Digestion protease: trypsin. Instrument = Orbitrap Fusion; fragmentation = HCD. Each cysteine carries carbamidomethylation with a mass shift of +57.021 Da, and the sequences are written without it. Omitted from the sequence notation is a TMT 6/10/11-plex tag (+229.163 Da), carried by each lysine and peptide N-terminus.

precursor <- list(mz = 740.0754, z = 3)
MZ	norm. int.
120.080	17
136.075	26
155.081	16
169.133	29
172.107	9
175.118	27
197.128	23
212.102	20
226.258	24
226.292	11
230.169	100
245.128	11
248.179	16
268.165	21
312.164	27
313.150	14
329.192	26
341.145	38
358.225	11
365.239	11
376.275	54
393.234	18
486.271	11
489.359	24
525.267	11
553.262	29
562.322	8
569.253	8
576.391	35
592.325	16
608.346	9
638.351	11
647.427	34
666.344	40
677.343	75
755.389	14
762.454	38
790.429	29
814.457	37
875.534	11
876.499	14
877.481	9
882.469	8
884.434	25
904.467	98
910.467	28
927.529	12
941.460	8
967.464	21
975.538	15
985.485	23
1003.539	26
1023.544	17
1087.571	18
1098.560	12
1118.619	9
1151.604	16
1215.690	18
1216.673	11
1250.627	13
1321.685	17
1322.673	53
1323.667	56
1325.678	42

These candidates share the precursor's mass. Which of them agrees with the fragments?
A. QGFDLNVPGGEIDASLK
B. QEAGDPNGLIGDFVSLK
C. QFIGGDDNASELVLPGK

Option A. The b and y ions that match come to 14 for A, 5 for B and 2 for C.

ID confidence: confident, 99%
Interpreted peaks: 120.080 (imm(F)); 212.102 (int(PGG)); 230.169 (cleaved tag); 341.145 (int(PGGE)); 358.225 (b1+); 376.275 (y1+); 489.359 (y2+); 562.322 (b3+); 569.253 (int(PGGEID)); 576.391 (y3+); 608.346 (y10++); 647.427 (y4+); 677.343 (b4+); 762.454 (y5+); 790.429 (b5+); 875.534 (y6+); 904.467 (b6+); 975.538 (a7+); 1003.539 (b7+); 1118.619 (y9+); 1325.678 (b11-H2O+)